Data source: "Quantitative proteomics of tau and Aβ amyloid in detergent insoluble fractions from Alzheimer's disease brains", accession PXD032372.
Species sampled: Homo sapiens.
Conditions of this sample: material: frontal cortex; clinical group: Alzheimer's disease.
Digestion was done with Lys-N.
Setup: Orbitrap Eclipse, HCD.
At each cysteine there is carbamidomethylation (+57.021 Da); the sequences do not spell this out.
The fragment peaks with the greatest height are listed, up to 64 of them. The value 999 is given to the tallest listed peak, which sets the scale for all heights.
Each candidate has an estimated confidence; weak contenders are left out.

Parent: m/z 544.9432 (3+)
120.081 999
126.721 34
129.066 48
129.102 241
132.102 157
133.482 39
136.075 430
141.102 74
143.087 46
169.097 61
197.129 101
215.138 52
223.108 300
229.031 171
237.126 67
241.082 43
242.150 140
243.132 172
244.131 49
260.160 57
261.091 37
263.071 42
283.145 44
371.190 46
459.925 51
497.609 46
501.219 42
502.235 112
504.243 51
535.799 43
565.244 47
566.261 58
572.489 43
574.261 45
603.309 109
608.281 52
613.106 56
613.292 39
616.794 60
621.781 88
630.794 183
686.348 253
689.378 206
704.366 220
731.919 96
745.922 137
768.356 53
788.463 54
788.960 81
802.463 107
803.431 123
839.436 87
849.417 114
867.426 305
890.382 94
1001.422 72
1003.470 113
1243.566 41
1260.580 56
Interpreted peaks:
  132.102 y1
  242.150 y2-H2O
  243.132 y2-NH3
  244.131 b2
  260.160 y2
  371.190 internal ELQ
  502.235 b8^2
  566.261 b9^2
  613.292 b5-NH3
  621.781 b10-H2O^2
  630.794 b10^2
  686.348 y11-H2O^2
  890.382 b7
  1003.470 b8
  1243.566 b10-NH3
  1260.580 b10
Shortlist: {"KDEEKMELQEIQL": "50%", "KDEEKMEIQEIQL": "50%"}
Mass alone cannot separate the I and L versions.
Measured neutral mass: 1631.808 Da